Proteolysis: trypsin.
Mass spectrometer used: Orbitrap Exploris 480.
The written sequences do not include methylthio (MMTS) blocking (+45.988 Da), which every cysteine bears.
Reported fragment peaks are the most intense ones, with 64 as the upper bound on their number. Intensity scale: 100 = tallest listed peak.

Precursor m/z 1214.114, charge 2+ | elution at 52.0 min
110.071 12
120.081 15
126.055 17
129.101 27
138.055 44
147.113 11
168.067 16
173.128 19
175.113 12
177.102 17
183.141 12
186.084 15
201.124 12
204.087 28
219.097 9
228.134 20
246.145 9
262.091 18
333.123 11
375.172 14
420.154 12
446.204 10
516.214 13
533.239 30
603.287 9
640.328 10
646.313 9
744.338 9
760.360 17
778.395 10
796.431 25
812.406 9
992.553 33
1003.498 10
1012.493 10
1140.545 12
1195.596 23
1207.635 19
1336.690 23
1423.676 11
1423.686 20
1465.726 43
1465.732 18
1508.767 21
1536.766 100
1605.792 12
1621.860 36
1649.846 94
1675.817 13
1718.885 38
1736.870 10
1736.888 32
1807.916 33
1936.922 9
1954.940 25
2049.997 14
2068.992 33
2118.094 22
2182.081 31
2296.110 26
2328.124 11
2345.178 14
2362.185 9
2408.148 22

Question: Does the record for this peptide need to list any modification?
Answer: Yes, report oxidation on M18.

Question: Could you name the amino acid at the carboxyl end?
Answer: L/I (leucine or isoleucine).

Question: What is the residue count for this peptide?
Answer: 22 residues.

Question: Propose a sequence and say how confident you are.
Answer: LPSVQDRPVSQEEALSAM[+15.9949]NLNL 98%

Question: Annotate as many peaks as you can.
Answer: 173.128 int(LS-28) | 201.124 int(LS) | 228.134 y2-18 | 246.145 y2 | 333.123 int(AM[+15.9949]N) | 375.172 int(M[+15.9949]NL) | 420.154 int(SAM[+15.9949]N) | 446.204 int(AM[+15.9949]NL) | 603.287 y5-17 | 640.328 b6 | 760.360 y7-18 | 796.431 b7 | 992.553 b9 | 1207.635 b11 | 1336.690 b12 | 1465.726 b13 | 1508.767 a14 | 1536.766 b14 | 1621.860 a15 | 1649.846 b15 | 1718.885 b16-18 | 1736.888 b16 | 1807.916 b17 | 1936.922 b18-18 | 1954.940 b18 | 2068.992 b19 | 2182.081 b20 | 2296.110 b21

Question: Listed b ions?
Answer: b6, b7, b9, b11, b12, b13, b14, b15, b16, b17, b18, b19, b20 and b21.